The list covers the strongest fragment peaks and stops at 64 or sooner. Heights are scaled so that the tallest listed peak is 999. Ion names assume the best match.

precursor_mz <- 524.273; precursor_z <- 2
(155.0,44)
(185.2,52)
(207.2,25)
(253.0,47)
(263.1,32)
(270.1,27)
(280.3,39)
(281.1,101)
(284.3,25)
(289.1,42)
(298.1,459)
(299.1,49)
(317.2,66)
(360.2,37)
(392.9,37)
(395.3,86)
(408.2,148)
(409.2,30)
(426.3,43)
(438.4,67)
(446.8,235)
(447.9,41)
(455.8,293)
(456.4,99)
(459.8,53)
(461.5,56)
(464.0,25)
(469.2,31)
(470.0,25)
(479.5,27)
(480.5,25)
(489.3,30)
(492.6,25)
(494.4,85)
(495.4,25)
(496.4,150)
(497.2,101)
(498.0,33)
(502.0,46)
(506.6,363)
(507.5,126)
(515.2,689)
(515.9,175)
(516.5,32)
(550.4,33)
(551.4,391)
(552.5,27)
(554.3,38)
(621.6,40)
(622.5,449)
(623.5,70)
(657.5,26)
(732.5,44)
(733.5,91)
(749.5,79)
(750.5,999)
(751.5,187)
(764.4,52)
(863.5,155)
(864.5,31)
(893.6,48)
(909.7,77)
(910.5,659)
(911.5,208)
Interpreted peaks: 185.2 = y1 +R(+10.01), 284.3 = y2 +V, 494.4 = y4 +PL, 551.4 = y5 +G, 622.5 = y6 +A, 750.5 = y7 +Q, 910.5 = y8 +C(+57.02), 455.8 = y8^2, 298.1 = b2 +HC(+57.02), 426.3 = b3 +Q, 554.3 = b5 +AG, 764.4 = b7 +PL, 863.5 = b8 +V, 732.5 = y7-H2O, 733.5 = y7-NH3, 893.6 = y8-NH3, 281.1 = b2-NH3, 408.2 = b3-H2O, 270.1 = a2, 515.2 = parent-H2O^2, 495.4 = y4 13C, 552.5 = y5 13C, 623.5 = y6 13C, 751.5 = y7 13C, 864.5 = b8 13C, 911.5 = y8 13C
Assignment: HC(+57.02)QAGPLVR(+10.01), high
Elemental formula: C37[13C]6H72N12[15N]4O12S
Calculated mass: 1046.5319 Da
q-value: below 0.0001
Protein: Lipoyl synthase (lipA, A6QFD6)
Observed mass: 1046.531 Da

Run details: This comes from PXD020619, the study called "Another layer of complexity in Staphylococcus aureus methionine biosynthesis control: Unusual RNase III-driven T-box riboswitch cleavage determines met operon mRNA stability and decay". The biological material was derived from Staphylococcus aureus subsp. aureus str. Newman. Proteins were cut into peptides with trypsin. Fragmentation: CID. Fragments were measured at unit resolution, so match them within 0.5 m/z.